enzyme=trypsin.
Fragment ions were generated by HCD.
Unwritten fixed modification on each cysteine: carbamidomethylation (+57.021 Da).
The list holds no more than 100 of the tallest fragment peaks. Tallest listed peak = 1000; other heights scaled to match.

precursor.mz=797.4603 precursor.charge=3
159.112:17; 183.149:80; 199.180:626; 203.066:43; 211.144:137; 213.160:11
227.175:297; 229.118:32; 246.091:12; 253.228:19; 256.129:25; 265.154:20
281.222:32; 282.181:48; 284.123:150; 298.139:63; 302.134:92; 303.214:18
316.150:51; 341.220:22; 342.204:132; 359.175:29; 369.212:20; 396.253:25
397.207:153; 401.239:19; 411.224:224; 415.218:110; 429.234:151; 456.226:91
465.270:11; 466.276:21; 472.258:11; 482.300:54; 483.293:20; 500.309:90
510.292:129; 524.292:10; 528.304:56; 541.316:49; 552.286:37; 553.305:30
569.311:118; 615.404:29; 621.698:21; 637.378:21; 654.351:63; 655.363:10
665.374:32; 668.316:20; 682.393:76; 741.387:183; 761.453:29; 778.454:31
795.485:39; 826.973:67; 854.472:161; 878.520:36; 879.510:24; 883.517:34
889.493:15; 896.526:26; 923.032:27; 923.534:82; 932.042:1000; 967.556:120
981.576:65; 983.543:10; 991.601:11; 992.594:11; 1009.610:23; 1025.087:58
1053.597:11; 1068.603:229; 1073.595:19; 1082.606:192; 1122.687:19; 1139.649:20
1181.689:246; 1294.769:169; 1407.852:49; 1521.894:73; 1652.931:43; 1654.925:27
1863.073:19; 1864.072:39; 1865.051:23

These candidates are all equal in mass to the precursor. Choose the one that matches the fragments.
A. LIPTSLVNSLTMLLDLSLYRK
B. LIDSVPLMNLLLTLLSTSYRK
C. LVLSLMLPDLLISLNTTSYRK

The answer is B. b and y ions matched to peaks: 6 for A, 25 for B and 6 for C.

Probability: 99%
Fragment matches: 303.214 is y2, 466.276 is y3, 553.305 is y4, 654.351 is y5, 741.387 is y6, 854.472 is y7, 967.556 is y8, 1068.603 is y9, 1181.689 is y10, 1294.769 is y11, 1407.852 is y12, 1521.894 is y13, 761.453 is y13^2+, 1652.931 is y14, 826.973 is y14^2+, 883.517 is y15^2+, 1863.073 is y16, 932.042 is y16^2+, 981.576 is y17^2+, 1025.087 is y18^2+, 1082.606 is y19^2+, 227.175 is b2, 342.204 is b3, 429.234 is b4, 528.304 is b5, 923.032 is y16-H2O^2+, 923.534 is y16-NH3^2+, 1073.595 is y19-H2O^2+, 411.224 is b4-H2O, 510.292 is b5-H2O, 199.180 is a2, 401.239 is a4, 500.309 is a5, 183.149 is int PL-CO, 203.066 is int DS, 211.144 is int PL, 229.118 is int ID, 246.091 is int MN, 284.123 is int DSV-H2O, 298.139 is int IDS-H2O, 302.134 is int DSV, 316.150 is int IDS, 341.220 is int NLL, 359.175 is int LMN, 415.218 is int IDSV, 456.226 is int PLMN, 472.258 is int LMNL, 569.311 is int PLMNL, 682.393 is int PLMNLL, 1864.072 is y16 13C